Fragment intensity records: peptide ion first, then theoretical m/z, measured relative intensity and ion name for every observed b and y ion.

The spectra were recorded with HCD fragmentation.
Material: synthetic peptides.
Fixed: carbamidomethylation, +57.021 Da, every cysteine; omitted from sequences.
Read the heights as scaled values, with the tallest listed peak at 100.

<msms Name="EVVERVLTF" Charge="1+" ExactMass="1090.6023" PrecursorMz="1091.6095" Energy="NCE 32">
<Mz>962.567 926.531 825.483 712.399 635.388 613.330 457.229 328.187 229.118</Mz>
<ab>52 85 31 29 100 81 25 38 67</ab>
<ion>"y8" "b8" "b7" "b6" "y5" "b5" "b4" "b3" "b2"</ion>
</msms>

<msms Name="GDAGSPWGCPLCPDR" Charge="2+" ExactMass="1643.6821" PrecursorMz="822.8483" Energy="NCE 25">
<Mz>1344.582 1257.550 1160.498 1098.467 974.418 917.397 888.331 794.338 757.366 736.824 701.306 672.795 671.278 629.279 580.752 547.229 388.146 387.199 301.114 244.093 175.119</Mz>
<ab>3 55 10 4 40 11 9 1 41 4 4 12 8 100 1 14 16 33 2 3 7</ab>
<ion>"y11" "y10" "y9" "b11" "y8" "y7" "b9" "y14(2+)" "y6" "y13(2+)" "y12(2+)" "y11(2+)" "b7" "y10(2+)" "y9(2+)" "y4" "b5" "y3" "b4" "b3" "y1"</ion>
</msms>

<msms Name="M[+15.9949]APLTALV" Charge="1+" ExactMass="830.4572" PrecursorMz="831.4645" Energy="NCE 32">
<Mz>714.385 684.429 613.392 601.301 530.264 516.339 429.217 403.255 316.133 302.207 231.170 219.080</Mz>
<ab>21 3 91 59 50 3 50 13 73 3 30 100</ab>
<ion>"b7" "y7" "y6" "b6" "b5" "y5" "b4" "y4" "b3" "y3" "y2" "b2"</ion>
</msms>

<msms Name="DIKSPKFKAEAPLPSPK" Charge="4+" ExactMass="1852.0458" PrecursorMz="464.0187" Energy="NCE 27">
<Mz>713.409 656.867 638.387 608.340 572.822 542.319 541.334 537.303 475.942 444.245 438.247 428.250 405.896 357.213 331.198 319.697 244.166 229.118 214.629 147.113</Mz>
<ab>5 4 7 24 2 7 4 1 9 4 100 84 11 1 6 11 27 5 22 3</ab>
<ion>"b13(2+)" "b12(2+)" "y6" "b11(2+)" "b10(2+)" "y15(3+)" "y5" "b15(3+)" "b13(3+)" "b4" "b12(3+)" "y4" "b11(3+)" "b3" "y3" "y6(2+)" "y2" "b2" "y4(2+)" "y1"</ion>
</msms>

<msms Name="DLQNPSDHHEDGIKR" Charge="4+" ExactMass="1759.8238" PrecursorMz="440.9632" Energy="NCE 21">
<Mz>702.834 645.813 644.763 597.286 553.771 511.578 496.257 471.220 468.892 430.878 427.728 357.177 331.174 294.677 237.163 229.118</Mz>
<ab>3 31 3 5 3 100 8 3 68 48 3 5 5 3 6 29</ab>
<ion>"y12(2+)" "y11(2+)" "b11(2+)" "y10(2+)" "y9(2+)" "y13(3+)" "y8(2+)" "b4" "y12(3+)" "y11(3+)" "y7(2+)" "b3" "y8(3+)" "y5(2+)" "y4(2+)" "b2"</ion>
</msms>

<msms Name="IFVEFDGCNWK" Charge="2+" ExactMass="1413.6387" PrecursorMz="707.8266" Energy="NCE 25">
<Mz>1301.562 1154.494 1055.425 926.383 779.314 751.366 664.287 651.285 636.339 607.266 577.750 528.216 489.271 463.695 447.235 360.228 333.192 261.160 147.113</Mz>
<ab>11 80 65 56 29 2 21 8 3 3 14 2 12 3 5 21 5 100 4</ab>
<ion>"y10" "y9" "y8" "y7" "y6" "b6" "y5" "y10(2+)" "b5" "y4" "y9(2+)" "y8(2+)" "b4" "y7(2+)" "y3" "b3" "y2" "b2" "y1"</ion>
</msms>

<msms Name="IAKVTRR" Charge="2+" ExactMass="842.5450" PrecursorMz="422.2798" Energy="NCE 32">
<Mz>730.468 669.441 659.431 531.336 432.268 412.292 365.738 335.224 331.220 330.219 313.223 266.172 185.128 175.119</Mz>
<ab>17 16 20 28 20 11 93 2 3 57 4 5 13 100</ab>
<ion>"y6" "b6" "y5" "y4" "y3" "b4" "y6(2+)" "b6(2+)" "y2" "y5(2+)" "b3" "y4(2+)" "b2" "y1"</ion>
</msms>

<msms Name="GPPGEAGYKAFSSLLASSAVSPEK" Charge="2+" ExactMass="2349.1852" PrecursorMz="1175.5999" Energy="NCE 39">
<Mz>1362.669 1275.679 988.531 928.452 875.447 857.415 804.410 729.320 717.378 630.346 559.309 509.235 460.240 438.198 373.208 309.156 276.155 252.134 155.081 147.113</Mz>
<ab>9 11 9 10 12 7 10 9 14 10 17 19 61 18 100 9 15 12 34 24</ab>
<ion>"b14" "y13" "y10" "b10" "y9" "b9" "y8" "b8" "y7" "y6" "y5" "b6" "y4" "b5" "y3" "b4" "y2" "b3" "b2" "y1"</ion>
</msms>